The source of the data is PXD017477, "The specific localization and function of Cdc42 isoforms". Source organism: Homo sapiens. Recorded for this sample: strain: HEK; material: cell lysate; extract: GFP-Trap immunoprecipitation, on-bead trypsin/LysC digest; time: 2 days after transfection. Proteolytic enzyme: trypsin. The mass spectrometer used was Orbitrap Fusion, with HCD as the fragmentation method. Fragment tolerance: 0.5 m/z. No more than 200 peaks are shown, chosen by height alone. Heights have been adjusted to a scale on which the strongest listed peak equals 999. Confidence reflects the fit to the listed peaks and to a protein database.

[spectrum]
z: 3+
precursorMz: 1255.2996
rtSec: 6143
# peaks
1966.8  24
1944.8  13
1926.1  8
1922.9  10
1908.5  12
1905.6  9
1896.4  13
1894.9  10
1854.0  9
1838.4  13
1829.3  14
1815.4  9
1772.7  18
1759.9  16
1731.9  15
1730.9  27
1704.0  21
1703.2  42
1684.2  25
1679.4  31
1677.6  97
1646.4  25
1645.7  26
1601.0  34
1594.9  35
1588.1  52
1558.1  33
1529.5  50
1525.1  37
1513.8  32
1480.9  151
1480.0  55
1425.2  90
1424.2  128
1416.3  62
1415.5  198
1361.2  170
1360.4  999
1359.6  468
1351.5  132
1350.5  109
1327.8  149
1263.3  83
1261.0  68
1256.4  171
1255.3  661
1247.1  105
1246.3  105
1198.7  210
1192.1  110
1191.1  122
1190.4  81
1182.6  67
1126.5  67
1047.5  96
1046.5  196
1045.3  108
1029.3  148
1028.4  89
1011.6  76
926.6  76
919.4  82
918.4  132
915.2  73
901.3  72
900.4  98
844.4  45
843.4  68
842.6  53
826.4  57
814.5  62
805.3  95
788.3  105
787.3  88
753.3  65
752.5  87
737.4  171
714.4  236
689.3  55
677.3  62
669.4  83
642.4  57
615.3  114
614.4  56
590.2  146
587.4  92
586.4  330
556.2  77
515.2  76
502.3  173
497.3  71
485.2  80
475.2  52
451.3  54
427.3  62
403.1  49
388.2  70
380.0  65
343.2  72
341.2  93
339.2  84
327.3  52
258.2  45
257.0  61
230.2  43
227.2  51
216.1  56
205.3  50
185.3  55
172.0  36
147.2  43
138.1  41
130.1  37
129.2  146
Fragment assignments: {"129.2": "y1-H2O or y2-H2O 2+", "138.1": "y2 2+", "147.2": "y1", "339.2": "b6 2+", "343.2": "b3-H2O", "388.2": "y3", "475.2": "b4", "485.2": "y4-NH3", "502.3": "y4", "590.2": "b5", "615.3": "y5", "677.3": "b6", "714.4": "y6", "787.3": "b7-H2O", "788.3": "b7-NH3", "805.3": "b7", "826.4": "y7-NH3", "843.4": "y7", "844.4": "y7 iso1", "900.4": "b8-H2O", "918.4": "b8", "919.4": "b8 iso1", "1028.4": "b9-H2O", "1029.3": "b9-NH3", "1045.3": "y17 2+", "1046.5": "b9", "1047.5": "b9 iso1", "1126.5": "b10-NH3", "1190.4": "y19 2+", "1198.7": "y10", "1327.8": "y11", "1359.6": "y22 2+", "1424.2": "y23 2+", "1588.1": "y26 2+", "1926.1": "y16", "1966.8": "b16"}
Ranked matches:
1) MTQNDSQLQPIQYQYQDNIKELELEVINLQK	99%
Error: -0.1 ppm | Taxon: Homo sapiens | Measured neutral mass: 3762.877 Da | Order not shown by the fragments: M1-N4, P10-Q12, Y13-Q14, D17-K20, L22-L24